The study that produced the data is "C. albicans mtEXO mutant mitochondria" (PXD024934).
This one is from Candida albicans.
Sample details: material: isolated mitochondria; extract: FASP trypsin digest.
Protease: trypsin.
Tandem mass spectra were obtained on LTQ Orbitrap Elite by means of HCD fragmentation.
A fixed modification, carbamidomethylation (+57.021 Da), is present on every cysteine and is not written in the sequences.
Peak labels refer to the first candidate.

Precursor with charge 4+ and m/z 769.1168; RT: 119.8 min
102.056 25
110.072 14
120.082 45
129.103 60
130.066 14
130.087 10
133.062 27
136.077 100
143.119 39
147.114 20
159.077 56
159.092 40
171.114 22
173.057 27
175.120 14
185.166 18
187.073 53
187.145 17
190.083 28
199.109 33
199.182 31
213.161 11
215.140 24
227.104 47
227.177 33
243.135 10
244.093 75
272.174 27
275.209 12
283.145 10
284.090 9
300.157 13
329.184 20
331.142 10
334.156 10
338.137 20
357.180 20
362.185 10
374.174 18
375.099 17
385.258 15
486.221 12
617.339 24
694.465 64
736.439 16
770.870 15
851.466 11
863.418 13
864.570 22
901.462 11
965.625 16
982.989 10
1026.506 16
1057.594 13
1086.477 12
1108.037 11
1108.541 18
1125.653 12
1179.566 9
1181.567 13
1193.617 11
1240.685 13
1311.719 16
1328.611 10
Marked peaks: 147.114 y1, 275.209 y2, 736.439 y6, 851.466 y7, 1193.617 y10, 901.462 y15++, 982.989 y16++, 1026.506 y17++, 1108.037 y18++, 1181.567 y19++, 863.418 y21+++, 187.073 b2, 244.093 b3, 357.180 b4, 486.221 b5, 129.103 y1-H2O, 130.087 y1-NH3, 159.077 a2, 329.184 a4, 300.157 internal GLE, 374.174 internal PEF, 102.056 Imm-E, 120.082 Imm-F, 136.077 Imm-Y, 1108.541 y18++ isotope
Rank 1: DAGLEPEFYSYYETSKNDLDYANLKK
How sure: near certain, 99%
Alternative assignments: none close
Precursor mass error: +4.6 ppm; Protein: Aspartate transaminase (AAT1, A0A1D8PHC9); Taxon: Candida albicans; Neutral mass: 3072.438 Da; Residues whose order the peaks leave open: D1-A2, P6-E7, Y12-K16, N17-L19, Y21-L24